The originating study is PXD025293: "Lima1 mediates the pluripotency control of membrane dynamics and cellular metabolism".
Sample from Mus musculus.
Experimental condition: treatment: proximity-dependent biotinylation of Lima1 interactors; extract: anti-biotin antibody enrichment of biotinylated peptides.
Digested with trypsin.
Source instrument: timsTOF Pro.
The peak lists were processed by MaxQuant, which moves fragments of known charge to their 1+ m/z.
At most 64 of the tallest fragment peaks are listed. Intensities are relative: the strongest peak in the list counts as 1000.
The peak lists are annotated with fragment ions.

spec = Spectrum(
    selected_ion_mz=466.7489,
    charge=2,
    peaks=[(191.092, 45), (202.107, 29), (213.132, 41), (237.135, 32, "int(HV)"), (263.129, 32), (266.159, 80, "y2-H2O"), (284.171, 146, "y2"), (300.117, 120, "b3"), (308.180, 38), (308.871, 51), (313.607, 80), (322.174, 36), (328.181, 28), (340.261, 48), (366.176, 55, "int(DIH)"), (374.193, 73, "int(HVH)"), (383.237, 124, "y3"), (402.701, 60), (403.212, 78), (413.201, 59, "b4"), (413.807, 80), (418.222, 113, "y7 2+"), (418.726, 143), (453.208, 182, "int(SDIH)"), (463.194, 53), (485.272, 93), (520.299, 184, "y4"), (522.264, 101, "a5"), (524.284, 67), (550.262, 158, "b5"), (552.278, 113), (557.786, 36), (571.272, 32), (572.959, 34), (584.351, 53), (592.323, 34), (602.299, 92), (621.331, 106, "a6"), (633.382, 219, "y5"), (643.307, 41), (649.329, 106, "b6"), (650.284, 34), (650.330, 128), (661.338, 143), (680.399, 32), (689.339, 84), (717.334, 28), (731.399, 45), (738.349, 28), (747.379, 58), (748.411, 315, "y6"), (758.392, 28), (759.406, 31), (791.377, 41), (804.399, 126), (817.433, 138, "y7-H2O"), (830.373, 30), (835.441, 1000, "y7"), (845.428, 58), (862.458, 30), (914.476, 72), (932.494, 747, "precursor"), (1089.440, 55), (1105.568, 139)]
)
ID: PSDIHVHK
Probability: 99%
Modifications: none; Formula: C41H65N13O12; Calculated mass: 931.4876 Da; Precursor mass error: -4.6 ppm; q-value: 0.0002; Protein match: COP9 signalosome complex subunit 6 (Cops6, O88545); Location: 130-137; Protein's organism: Mus musculus; Precursor neutral mass: 931.483 Da; Cleavage: one end was not made by the enzyme